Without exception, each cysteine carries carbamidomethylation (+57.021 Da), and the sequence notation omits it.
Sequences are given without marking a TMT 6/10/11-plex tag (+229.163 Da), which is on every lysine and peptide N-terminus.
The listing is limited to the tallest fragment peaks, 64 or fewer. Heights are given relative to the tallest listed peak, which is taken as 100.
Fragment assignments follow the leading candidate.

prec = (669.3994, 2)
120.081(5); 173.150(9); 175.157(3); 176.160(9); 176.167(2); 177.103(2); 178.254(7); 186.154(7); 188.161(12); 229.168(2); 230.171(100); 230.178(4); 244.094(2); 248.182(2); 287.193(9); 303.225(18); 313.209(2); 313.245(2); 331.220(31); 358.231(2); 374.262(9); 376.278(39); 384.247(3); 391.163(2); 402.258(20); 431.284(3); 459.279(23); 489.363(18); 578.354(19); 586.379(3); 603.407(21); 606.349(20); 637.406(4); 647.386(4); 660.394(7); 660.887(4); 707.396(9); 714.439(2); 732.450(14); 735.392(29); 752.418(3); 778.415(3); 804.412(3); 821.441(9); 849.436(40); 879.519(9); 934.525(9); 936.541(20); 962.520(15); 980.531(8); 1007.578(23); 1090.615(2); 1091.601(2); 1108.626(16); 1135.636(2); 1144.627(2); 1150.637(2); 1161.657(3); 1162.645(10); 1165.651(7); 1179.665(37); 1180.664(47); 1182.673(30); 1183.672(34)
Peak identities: y(1) +K = 376.278 | y(2) +L = 489.363 | y(3) +N = 603.407 | y(4) +E = 732.450 | y(5) +F = 879.519 | y(6) +G = 936.541 | y(7) +A = 1007.578 | b(1) +T = 331.220 | b(2) +A = 402.258 | b(3) +G = 459.279 | b(4) +F = 606.349 | b(5) +E = 735.392 | b(6) +N = 849.436 | b(7) +L = 962.520 | y(3)-NH3 = 586.379 | y(4)-H2O = 714.439 | b(2)-H2O = 384.247 | a(1) = 303.225 | a(2) = 374.262 | a(3) = 431.284 | a(4) = 578.354 | a(5) = 707.396 | a(6) = 821.441 | a(7) = 934.525 | p-H2O++ = 660.394 | p-NH3++ = 660.887 | internal EN = 244.094 | internal FEN = 391.163 | imm. F = 120.081 | tag ion = 230.171
Likeliest peptide: TAGFENLK
Match probability: 0.99
Formula: C55[13C]8H102N12[15N]2O17
Error: +6.4 ppm
Intensity explained: 64%
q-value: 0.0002
From protein: Phosphoserine aminotransferase (serC, B8FWT2)
Position in protein: 317-324
Neutral mass: 1336.784 Da
Order not fixed by the main ion series: none

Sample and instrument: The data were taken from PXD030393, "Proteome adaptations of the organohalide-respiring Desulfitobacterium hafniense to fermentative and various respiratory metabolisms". Organism of origin: Desulfitobacterium hafniense DCB-2. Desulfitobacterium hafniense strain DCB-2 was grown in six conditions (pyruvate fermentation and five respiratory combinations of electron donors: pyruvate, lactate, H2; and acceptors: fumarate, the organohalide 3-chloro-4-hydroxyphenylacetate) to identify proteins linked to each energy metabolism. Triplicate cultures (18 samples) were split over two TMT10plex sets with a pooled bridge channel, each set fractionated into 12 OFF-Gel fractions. The sample: strain: DCB-2; material: cells; extract: OFF-Gel peptide fraction; fraction: 07. Protein cleavage by trypsin. Fragmentation was carried out by HCD, with Orbitrap Fusion Lumos as the instrument.